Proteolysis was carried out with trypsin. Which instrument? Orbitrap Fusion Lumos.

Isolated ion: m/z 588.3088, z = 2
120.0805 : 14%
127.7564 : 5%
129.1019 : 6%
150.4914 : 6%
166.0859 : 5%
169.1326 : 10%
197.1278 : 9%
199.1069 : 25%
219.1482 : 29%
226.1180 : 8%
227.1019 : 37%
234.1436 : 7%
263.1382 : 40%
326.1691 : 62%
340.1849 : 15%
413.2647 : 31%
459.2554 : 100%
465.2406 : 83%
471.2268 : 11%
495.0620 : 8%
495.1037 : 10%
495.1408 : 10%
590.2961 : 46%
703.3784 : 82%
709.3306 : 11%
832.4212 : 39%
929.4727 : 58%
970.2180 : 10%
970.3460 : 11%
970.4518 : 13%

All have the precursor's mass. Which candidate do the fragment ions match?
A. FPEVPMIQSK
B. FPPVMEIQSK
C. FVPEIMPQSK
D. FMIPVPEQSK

It's C: FVPEIMPQSK. b and y ions matched to peaks: 2 for A, 1 for B, 7 for C and 1 for D.

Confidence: almost certain, 99%
What each peak is: y2 234.1436, y4 459.2554, y5 590.2961, y6 703.3784, y7 832.4212, y8 929.4727, y8++ 465.2406, y1-H2O 129.1019, a2 219.1482, int. VP-CO 169.1326, int. VP 197.1278, int. PE-CO 199.1069, int. PQ 226.1180, int. PE 227.1019, int. VPE 326.1691, int. PEI 340.1849, int. PEIM 471.2268, imm F 120.0805